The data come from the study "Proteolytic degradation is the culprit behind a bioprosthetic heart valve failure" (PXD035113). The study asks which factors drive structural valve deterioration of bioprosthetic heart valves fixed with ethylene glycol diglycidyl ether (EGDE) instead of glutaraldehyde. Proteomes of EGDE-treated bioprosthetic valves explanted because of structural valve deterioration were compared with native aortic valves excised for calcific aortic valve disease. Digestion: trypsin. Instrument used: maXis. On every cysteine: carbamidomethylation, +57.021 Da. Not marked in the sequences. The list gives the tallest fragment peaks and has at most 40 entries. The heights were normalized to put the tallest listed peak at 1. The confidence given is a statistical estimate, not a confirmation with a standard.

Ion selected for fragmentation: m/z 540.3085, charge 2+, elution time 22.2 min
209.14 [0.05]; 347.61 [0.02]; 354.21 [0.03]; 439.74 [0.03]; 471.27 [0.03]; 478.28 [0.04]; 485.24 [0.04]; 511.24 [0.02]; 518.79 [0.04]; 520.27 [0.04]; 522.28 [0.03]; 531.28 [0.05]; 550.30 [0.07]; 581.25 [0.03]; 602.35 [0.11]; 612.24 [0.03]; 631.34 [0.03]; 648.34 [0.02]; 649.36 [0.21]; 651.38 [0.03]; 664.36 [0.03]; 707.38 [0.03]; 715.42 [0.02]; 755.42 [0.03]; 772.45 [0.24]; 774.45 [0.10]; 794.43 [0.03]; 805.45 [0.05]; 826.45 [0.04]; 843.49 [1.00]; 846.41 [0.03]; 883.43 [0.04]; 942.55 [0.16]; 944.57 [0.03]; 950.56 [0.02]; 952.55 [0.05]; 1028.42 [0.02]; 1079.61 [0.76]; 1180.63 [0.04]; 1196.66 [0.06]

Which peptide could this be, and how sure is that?
  HVAGLWAGLR, high, 99%

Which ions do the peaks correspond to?
| m/z | ion |
|---|---|
| 843.49 | y8 |
| 772.45 | y7 |
| 942.55 | y9 |
| 602.35 | y5 |
| 209.14 | a2 |
| 826.45 | y8-NH3 |
| 478.28 | b5 |
| 664.36 | b6 |
| 755.42 | y7-NH3 |
| 715.42 | y6 |

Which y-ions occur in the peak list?
y5, y6, y7, y8 and y9.

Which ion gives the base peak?
The annotation at m/z 843.49 is y8, which stands for the last 8 residues (AGLWAGLR), charge 1+.

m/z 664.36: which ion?
The identity of the m/z 664.36 peak is b6: the first 6 residues (HVAGLW), charge 1+.